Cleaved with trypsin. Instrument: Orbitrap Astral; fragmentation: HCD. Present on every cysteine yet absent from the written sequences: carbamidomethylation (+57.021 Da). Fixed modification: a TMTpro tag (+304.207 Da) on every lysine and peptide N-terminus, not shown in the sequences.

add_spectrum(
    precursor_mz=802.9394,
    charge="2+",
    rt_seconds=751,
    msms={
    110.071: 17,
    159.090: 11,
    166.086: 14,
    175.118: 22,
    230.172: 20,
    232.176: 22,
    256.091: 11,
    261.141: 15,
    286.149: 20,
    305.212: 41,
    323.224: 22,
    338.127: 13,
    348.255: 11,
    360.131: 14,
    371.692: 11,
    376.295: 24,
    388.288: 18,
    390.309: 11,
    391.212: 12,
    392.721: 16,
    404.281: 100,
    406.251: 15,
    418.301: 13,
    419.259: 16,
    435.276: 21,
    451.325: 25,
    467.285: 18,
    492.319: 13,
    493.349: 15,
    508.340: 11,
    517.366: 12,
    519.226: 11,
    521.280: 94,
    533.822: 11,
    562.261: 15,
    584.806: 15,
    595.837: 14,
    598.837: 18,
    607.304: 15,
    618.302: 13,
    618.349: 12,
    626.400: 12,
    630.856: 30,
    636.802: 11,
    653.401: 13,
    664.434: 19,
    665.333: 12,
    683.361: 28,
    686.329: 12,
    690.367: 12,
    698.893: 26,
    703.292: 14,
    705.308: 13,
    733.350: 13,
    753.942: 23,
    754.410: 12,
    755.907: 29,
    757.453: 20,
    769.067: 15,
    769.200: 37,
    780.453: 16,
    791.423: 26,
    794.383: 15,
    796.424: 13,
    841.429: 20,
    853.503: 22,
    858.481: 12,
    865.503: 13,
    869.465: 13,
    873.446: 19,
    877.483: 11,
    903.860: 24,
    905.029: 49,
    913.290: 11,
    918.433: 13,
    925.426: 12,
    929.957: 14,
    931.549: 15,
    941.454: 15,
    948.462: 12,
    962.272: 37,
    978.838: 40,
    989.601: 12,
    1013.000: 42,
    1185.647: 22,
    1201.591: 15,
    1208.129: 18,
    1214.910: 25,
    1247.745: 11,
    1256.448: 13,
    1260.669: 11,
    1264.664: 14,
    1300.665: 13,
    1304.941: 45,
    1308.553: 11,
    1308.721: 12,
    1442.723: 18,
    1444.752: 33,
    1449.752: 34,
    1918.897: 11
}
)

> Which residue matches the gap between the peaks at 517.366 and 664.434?
Peak-to-peak difference 147.068; matches phenylalanine (F), residue mass 147.068.

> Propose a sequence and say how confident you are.
VLFFGTDQFAR
Confidence: almost certain

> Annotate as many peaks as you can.
175.12 y1; 521.28 y4; 794.38 y7; 941.45 y8; 1201.59 y10; 404.28 b1; 517.37 b2; 664.43 b3; 618.30 y5-H2O; 376.30 a1; 305.21 cleaved tag

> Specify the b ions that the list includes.
b1, b2 and b3.

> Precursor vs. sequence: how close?
By calculation the m/z is 802.9414, which means an error of -2.5 ppm.

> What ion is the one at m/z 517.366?
The annotation at m/z 517.366 is b2, which stands for the first 2 residues (VL), charge 1+.

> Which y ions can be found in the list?
y1, y4, y7, y8 and y10.